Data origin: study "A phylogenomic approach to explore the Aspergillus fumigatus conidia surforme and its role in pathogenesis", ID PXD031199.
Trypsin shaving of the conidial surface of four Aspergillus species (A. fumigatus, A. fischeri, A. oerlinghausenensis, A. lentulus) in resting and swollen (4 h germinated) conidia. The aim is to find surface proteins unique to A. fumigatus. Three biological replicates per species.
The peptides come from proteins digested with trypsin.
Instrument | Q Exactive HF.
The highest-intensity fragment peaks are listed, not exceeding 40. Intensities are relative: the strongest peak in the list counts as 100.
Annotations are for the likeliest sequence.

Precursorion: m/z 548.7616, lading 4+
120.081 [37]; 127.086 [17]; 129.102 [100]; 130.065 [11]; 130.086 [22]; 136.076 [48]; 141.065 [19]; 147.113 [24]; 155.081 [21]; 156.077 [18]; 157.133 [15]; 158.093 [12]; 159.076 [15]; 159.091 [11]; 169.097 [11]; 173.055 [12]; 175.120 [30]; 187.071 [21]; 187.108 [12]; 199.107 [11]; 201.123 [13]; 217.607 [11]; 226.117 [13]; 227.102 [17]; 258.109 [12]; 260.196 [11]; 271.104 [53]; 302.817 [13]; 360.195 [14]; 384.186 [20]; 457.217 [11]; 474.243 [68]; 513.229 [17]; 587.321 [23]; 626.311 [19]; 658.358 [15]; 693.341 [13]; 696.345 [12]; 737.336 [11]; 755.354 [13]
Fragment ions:
- 120.081: Imm-F
- 158.093: y1-NH3
- 175.120: y1
- 258.109: b3
- 360.195: y3
- 457.217: y4-NH3
- 474.243: y4
- 587.321: y5
- 658.358: y6
- 737.336: y14^2+
Peptide call: AGEEFGKEVNATGDEAINNAR
Confidence: 0.90
Modified residues: none | Intensity explained: 28% | Bond coverage: 7 of 20 | Measured neutral mass: 2191.017 Da